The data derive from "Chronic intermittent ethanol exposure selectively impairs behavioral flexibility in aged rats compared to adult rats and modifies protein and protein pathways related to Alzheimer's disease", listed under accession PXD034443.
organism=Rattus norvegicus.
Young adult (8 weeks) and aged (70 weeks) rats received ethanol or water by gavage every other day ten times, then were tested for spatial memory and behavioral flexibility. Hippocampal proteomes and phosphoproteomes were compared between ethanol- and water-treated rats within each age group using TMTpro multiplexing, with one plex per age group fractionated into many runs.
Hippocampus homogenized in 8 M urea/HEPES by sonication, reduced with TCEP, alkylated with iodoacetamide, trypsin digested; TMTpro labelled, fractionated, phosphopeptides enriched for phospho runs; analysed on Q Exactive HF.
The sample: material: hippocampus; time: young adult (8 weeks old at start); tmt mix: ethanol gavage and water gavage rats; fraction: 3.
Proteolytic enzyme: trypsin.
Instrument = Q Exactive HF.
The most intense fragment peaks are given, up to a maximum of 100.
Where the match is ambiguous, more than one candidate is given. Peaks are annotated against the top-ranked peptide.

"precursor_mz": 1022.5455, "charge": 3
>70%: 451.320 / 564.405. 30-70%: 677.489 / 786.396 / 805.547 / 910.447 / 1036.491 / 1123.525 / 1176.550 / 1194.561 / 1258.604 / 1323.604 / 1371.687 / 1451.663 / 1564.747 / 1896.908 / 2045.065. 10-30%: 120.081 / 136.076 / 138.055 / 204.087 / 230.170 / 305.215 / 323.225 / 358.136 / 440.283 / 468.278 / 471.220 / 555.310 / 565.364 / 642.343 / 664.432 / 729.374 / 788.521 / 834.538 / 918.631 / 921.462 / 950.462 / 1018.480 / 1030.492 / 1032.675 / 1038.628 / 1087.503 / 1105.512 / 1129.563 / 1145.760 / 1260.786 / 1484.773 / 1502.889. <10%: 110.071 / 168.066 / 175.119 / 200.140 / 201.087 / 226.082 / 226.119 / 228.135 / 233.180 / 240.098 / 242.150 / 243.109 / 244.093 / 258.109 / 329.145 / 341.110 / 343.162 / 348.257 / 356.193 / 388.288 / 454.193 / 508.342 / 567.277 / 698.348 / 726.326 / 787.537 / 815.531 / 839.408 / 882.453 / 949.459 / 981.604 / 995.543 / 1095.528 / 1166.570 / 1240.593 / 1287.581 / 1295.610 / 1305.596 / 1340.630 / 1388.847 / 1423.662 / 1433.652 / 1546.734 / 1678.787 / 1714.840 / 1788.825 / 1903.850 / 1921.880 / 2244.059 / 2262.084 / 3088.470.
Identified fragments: [(451.320, "y1 +K(+304.21)"), (508.342, "y2 +G"), (565.364, "y3 +G"), (664.432, "y4 +V"), (834.538, "y6 +GI"), (981.604, "y7 +F"), (1038.628, "y8 +G"), (1030.492, "b6"), (1129.563, "b7 +V"), (1258.604, "b8 +E"), (1371.687, "b9 +L"), (1484.773, "b10 +I"), (1240.593, "b8-18"), (1896.908, "b15-18"), (228.135, "internal GLG"), (343.162, "internal IND"), (110.071, "Imm-H"), (120.081, "Imm-F"), (305.215, "cleaved tag")]
Top hit: (+304.21)-WGHTEDVELINDGSGLGFGIVGGK(+304.21)
Confidence: 99%
Mods: a TMTpro tag on the N-terminus and a TMTpro tag on K24 | Monoisotopic mass: 3064.6115 Da | Precursor mass error: +1.0 ppm | Bonds covered: 12 of 23 | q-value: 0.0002 | From protein: InaD-like protein (Patj, F1MAD2) | Position in protein: 243-266 | Taxon: Rattus norvegicus | Precursor neutral mass: 3064.615 Da | Residues the ladder does not order: W1-D6, N11-L16, G19-I20